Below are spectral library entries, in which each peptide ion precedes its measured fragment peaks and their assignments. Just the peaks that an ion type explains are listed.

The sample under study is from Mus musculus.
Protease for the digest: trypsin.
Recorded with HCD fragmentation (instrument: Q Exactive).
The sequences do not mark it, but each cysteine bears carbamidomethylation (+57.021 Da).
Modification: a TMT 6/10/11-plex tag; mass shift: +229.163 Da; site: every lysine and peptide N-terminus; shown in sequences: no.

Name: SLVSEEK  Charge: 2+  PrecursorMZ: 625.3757
102.055 : 2% E immonium / 230.171 : 100% whole tag / 289.208 : 7% a1 / 317.203 : 25% b1 / 359.250 : 1% y1-NH3 / 376.276 : 47% y1 / 402.292 : 9% a2 / 412.276 : 3% b2-H2O / 430.287 : 23% b2 / 487.309 : 1% y2-H2O
501.359 : 5% a3 / 505.319 : 15% y2 / 529.356 : 17% b3 / 616.393 : 5% b4 / 634.363 : 5% y3 / 717.435 : 3% a5 / 721.393 : 19% y4 / 745.429 : 6% b5 / 820.463 : 9% y5 / 874.471 : 7% b6
933.547 : 6% y6
Conf.: near certain, 99%

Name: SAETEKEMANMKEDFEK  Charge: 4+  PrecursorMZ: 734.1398
102.056 : 4% E immonium / 104.053 : 17% M immonium / 230.171 : 100% whole tag / 289.208 : 5% a1 / 317.203 : 9% b1 / 376.276 : 79% y1 / 388.240 : 6% b2 / 505.319 : 7% y2 / 517.285 : 18% b3 / 552.820 : 5% b6(2+)
603.345 : 5% int NMK / 617.341 : 13% b7(2+) / 618.333 : 7% b4 / 652.388 : 43% y3 / 682.861 : 5% b8(2+) / 718.379 : 5% b9(2+) / 729.729 : 5% y12(3+) / 747.370 : 7% b5 / 761.393 : 22% b14(3+) / 767.414 : 8% y4
775.400 : 10% b10(2+) / 785.424 : 5% y9(2+) / 850.942 : 5% y10(2+) / 896.459 : 9% y5
Conf.: near certain, 99%

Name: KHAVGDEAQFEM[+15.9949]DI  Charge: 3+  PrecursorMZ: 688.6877
101.072 : 6% Q immonium / 102.056 : 9% E immonium / 110.072 : 15% H immonium / 120.081 : 51% F immonium / 132.102 : 6% y1 / 229.118 : 4% y2-H2O / 230.170 : 61% whole tag / 247.129 : 12% y2 / 249.124 : 6% int FE-CO / 259.075 : 18% int EM[+15.9949]-H2O
263.070 : 21% int M[+15.9949]D / 277.085 : 5% int EM[+15.9949] / 277.119 : 9% int FE / 330.166 : 5% y3-CH4SO / 362.747 : 18% b2(2+) / 376.154 : 4% y3-H2O / 394.165 : 7% y3 / 398.266 : 31% b3(2+) / 447.800 : 19% b4(2+) / 476.312 : 6% b5(2+)
533.825 : 100% b6(2+) / 587.428 : 8% b1 / 598.346 : 53% b7(2+) / 633.865 : 40% b8(2+) / 697.894 : 51% b9(2+) / 724.487 : 3% b2
Conf.: near certain, 99%

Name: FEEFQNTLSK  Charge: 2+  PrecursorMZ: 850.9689
101.072 : 5% Q immonium / 120.081 : 14% F immonium / 230.170 : 100% whole tag / 349.244 : 14% a1 / 376.276 : 26% y1 / 377.239 : 16% b1 / 463.308 : 27% y2 / 478.286 : 9% a2 / 506.282 : 27% b2 / 576.393 : 9% y3
607.331 : 12% a3 / 635.323 : 26% b3 / 677.439 : 7% y4 / 754.399 : 7% a4 / 782.394 : 9% b4 / 791.486 : 9% y5 / 902.519 : 4% y6-NH3 / 910.451 : 10% b5 / 919.541 : 4% y6 / 1024.497 : 7% b6
1066.613 : 7% y7 / 1125.537 : 4% b7 / 1221.602 : 4% b8-NH3
Conf.: near certain, 99%

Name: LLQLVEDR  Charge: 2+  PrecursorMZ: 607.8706
101.071 : 2% Q immonium / 102.056 : 2% E immonium / 112.087 : 8% R-NH3 immonium / 157.109 : 3% y1-H2O / 158.093 : 17% y1-NH3 / 175.119 : 100% y1 / 185.165 : 2% int LV-CO / 213.160 : 2% int LV / 214.155 : 1% int LQ-CO / 229.119 : 2% int VE
230.170 : 96% whole tag / 242.150 : 12% int LQ / 273.120 : 10% y2-NH3 / 290.146 : 40% y2 / 315.260 : 21% a1 / 343.255 : 39% b1 / 344.145 : 1% int VED / 355.234 : 8% int LQL / 402.162 : 2% y3-NH3 / 419.190 : 2% y3
428.345 : 4% a2 / 456.339 : 27% b2 / 518.258 : 3% y4 / 556.403 : 6% a3 / 584.398 : 54% b3 / 631.341 : 4% y5 / 669.487 : 5% a4 / 697.482 : 30% b4 / 741.387 : 2% y6-H2O / 742.373 : 3% y6-NH3
759.399 : 2% y6 / 768.554 : 2% a5 / 796.551 : 10% b5 / 872.485 : 11% y7 / 925.595 : 6% b6 / 1040.619 : 6% b7
Conf.: near certain, 99%

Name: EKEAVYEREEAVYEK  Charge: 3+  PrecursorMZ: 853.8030
136.076 : 9% Y immonium / 230.170 : 100% whole tag / 331.219 : 9% a1 / 359.213 : 12% b1 / 376.276 : 53% y1 / 423.261 : 5% b3(2+) / 423.762 : 5% b3(2+)+i / 458.780 : 13% b4(2+) / 487.308 : 5% y2-H2O / 505.319 : 18% y2
508.314 : 19% b5(2+) / 589.845 : 6% b6(2+) / 590.346 : 6% b6(2+)+i / 618.332 : 6% y8-NH3(2+) / 626.841 : 15% y8(2+) / 627.341 : 17% y8(2+)+i / 654.366 : 13% b7(2+) / 668.382 : 32% y3 / 688.477 : 3% a2 / 716.469 : 9% b2
723.904 : 6% b8-NH3(2+) / 732.418 : 5% b8(2+) / 732.918 : 8% b8(2+)+i / 767.451 : 13% y4 / 788.425 : 5% b9-NH3(2+) / 788.924 : 6% b9-NH3(2+)+i / 796.938 : 7% b9(2+) / 838.489 : 20% y5 / 845.515 : 14% b3 / 848.127 : 13% parent-NH3(3+)
857.947 : 16% y12(2+) / 861.463 : 8% b10(2+) / 888.466 : 6% b11-NH3(2+) / 888.963 : 11% b11-NH3(2+)+i / 896.979 : 5% b11(2+) / 916.550 : 7% b4 / 946.513 : 5% b12(2+) / 947.013 : 8% b12(2+)+i / 967.525 : 9% y6 / 987.625 : 5% a5
1015.620 : 9% b5 / 1028.038 : 3% b13(2+) / 1028.547 : 5% b13(2+)+i / 1078.561 : 8% y7-H2O / 1092.565 : 7% b14(2+) / 1093.069 : 12% b14(2+)+i / 1096.570 : 5% y7 / 1178.682 : 3% b6 / 1307.725 : 6% b7
Conf.: near certain, 99%